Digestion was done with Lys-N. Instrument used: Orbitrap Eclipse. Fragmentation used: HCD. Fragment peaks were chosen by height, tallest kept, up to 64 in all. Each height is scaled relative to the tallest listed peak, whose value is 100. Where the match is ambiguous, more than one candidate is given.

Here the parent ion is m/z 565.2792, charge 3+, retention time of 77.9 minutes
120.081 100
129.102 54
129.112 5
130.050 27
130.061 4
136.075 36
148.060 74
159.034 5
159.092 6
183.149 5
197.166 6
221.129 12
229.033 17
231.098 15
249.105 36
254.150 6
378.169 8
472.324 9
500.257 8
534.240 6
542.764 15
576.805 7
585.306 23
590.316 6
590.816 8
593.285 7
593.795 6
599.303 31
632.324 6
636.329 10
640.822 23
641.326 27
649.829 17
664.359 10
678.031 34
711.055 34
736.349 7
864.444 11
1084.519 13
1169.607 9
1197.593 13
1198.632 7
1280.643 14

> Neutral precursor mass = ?
From (m/z − 1.00728) × 3 we get 1692.816 Da.

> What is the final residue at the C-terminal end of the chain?
E (glutamate).

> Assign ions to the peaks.
y1 (148.06), y2 (249.11), b6 (864.44), b8 (1084.52), b8++ (542.76), b9 (1197.59), b9++ (599.30), b10++ (649.83), y1-H2O (130.05), y2-H2O (231.10), y3-H2O (378.17), b8-NH3++ (534.24), b10-H2O (1280.64), b10-H2O++ (640.82), b10-NH3++ (641.33), a9 (1169.61), imm F (120.08), imm R (129.11), imm Y (136.08), imm W (159.09)

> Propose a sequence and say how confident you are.
KYRWTEYGLTFTE (secure, 99%)